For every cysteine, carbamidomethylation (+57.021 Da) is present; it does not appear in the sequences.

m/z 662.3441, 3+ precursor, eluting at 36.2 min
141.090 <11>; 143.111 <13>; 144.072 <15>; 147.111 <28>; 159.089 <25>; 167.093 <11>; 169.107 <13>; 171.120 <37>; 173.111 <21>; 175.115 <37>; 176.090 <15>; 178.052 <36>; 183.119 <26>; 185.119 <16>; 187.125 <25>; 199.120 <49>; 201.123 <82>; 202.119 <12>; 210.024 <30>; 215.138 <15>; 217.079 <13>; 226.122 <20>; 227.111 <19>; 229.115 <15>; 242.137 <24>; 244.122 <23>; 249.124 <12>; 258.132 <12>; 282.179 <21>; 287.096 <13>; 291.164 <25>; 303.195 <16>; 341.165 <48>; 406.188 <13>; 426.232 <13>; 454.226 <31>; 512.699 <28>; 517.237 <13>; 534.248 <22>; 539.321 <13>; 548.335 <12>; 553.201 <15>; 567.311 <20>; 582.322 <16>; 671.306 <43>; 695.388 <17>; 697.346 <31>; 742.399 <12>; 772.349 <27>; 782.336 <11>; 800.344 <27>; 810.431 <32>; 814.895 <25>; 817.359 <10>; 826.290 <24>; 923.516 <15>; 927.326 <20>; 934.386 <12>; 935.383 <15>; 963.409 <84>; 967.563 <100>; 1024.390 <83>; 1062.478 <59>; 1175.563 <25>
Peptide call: DIKPENLLVYEHQDGSK (90%)
Precursor error: +10.2 ppm | Explained intensity: 36% | Bonds covered: 12 of 16 | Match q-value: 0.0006 | Species: Mus musculus | Precursor neutral mass: 1984.010 Da | Order not fixed by the main ion series: D1-I2, P4-N6, G15-S16
Fragment ions:
mz,ion
147.11,y1
201.12,a2
229.12,b2
291.16,y3
406.19,y4
454.23,internal-PENL
534.25,y5
567.31,internal-PENLL
671.31,y6
697.35,b6
782.34,y7-H2O
800.34,y7
810.43,b7
814.90,y14^2+
923.52,b8
963.41,y8
1062.48,y9
1175.56,y10

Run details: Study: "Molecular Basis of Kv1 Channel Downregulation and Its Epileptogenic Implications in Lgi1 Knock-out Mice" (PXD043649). Source species: Mus musculus. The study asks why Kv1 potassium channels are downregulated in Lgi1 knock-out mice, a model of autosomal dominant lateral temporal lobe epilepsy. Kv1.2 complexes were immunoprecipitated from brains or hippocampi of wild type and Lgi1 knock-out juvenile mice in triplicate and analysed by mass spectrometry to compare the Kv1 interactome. Experimental condition: extract: anti-Kv1.2 immunoprecipitate (CHAPS-solubilised). Proteins were cut into peptides with trypsin. Acquisition was done on Q Exactive.